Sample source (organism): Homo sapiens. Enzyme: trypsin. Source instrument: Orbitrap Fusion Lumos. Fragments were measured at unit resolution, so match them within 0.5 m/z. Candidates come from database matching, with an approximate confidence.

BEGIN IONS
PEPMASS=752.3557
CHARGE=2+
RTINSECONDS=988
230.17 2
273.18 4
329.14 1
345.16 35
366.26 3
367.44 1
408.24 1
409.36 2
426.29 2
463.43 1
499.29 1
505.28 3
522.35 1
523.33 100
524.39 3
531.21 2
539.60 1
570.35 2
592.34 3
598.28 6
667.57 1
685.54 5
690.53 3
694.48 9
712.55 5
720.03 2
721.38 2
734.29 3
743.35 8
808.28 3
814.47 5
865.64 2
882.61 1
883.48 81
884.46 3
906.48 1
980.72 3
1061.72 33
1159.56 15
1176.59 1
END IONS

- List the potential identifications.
  (tmt)-DPGVSES(ph)PPPGR (prob. 99%)

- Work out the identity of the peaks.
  [(345.16, "b1+"), (408.24, "y4-H2O+"), (409.36, "y4-NH3+"), (426.29, "y4+"), (499.29, "b3+"), (505.28, "y5-H2O+"), (523.33, "y5+"), (524.39, "y5+ iso1"), (570.35, "a4+"), (592.34, "y6-H3PO4+"), (598.28, "b4+"), (685.54, "b5+"), (721.38, "y7-H3PO4+"), (743.35, "parent-H2O++"), (814.47, "b6+"), (883.48, "b7-H3PO4+"), (884.46, "b7-H3PO4+ iso1"), (980.72, "b8-H3PO4+"), (1061.72, "y11-H3PO4+"), (1159.56, "y11+")]

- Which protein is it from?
  Pro-interleukin-16 (IL16, Q14005), residues 916 to 927.

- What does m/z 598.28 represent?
  The peak at m/z 598.28 is the ion b4+, which here means the first 4 residues (DPGV), charge 1+.

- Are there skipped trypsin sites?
  No site was missed.